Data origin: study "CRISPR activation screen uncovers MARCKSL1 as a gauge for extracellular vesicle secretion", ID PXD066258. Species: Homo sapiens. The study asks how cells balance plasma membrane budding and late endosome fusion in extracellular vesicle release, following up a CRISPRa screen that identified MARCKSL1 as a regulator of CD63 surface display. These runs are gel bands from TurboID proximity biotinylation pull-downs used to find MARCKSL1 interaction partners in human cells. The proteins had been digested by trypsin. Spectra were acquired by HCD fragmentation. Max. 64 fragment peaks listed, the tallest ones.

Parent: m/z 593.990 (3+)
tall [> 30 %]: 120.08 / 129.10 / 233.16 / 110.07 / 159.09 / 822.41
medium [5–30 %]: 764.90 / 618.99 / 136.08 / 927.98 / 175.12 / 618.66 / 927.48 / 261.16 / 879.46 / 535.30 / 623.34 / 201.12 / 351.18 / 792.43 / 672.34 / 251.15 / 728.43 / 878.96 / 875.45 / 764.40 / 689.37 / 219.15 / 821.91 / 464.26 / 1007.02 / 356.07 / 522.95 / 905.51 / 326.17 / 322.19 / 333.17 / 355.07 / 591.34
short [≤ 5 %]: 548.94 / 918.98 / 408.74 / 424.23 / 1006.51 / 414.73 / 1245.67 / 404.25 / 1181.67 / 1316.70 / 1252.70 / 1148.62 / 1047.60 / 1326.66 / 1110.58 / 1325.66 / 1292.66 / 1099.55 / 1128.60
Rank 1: NVHLAPGWLM[Oxidation]QLEKK
Confidence in the match: near certain, 99%
Next best: none found
Monoisotopic mass: 1778.9502 Da; Intensity explained: 37%; Bond coverage: 9 of 14; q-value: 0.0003; Organism: Homo sapiens; Observed mass: 1778.948 Da; Stretches of unproven order: N1-V2, M10-L12, E13-K15
Marked peaks:
110.07	imm. H
129.10	y1-H2O
159.09	imm. W
322.19	internal HLA
333.17	b3-H2O
351.18	b3
404.25	y3
464.26	b4
522.95	y13+++
535.30	b5
591.34	y10-CH4SO++
623.34	y10++
672.34	b7-NH3
689.37	b7
728.43	y6-CH4SO
792.43	y6
875.45	b8
905.51	y7
1148.62	y9
1181.67	y10-CH4SO
1245.67	y10
1252.70	y11-CH4SO
1316.70	y11